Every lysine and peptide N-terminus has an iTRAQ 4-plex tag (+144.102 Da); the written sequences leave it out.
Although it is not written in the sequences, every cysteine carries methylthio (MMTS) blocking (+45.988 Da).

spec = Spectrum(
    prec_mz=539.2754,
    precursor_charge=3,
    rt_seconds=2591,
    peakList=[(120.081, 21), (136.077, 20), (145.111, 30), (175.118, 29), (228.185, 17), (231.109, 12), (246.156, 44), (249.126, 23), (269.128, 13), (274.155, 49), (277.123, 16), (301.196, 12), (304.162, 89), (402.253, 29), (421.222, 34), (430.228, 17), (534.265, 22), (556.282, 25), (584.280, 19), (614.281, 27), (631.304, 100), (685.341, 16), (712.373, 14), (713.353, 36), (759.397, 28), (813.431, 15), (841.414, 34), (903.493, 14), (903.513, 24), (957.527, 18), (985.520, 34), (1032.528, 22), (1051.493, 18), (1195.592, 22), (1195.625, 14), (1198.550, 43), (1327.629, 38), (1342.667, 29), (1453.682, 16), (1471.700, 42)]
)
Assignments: y5 = 631.304; y2 = 304.162; b1 = 274.155; a1 = 246.156; b5 = 985.520; b2 = 421.222; y1 = 175.118; y9 = 1342.667; y5-NH3 = 614.281; a3 = 556.282; y7 = 1032.528; y8 = 1195.592; imm(F) = 120.081; imm(Y) = 136.077; b3 = 584.280; a5 = 957.527; y6 = 903.493; int FYEK = 712.373
Top candidate: EFYEKPTEER (firm)
Modified residues: only the fixed ones
Elemental formula: C67[13C]6H110N16[15N]2O23
Bonds covered: 7 of 9
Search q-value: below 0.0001
Species: Acidithiobacillus ferrooxidans
Order taken from the database: P6-E8

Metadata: The biological material was derived from Acidithiobacillus ferrooxidans ATCC 53993. Experimental condition: strain: ATCC 53993; material: cells; itraq mix: control (114), adapted to 100 mM CdSO4 (115), 60 min shock in 75 mM CdSO4 (116). Proteolysis was carried out with trypsin. Which instrument? TripleTOF 5600.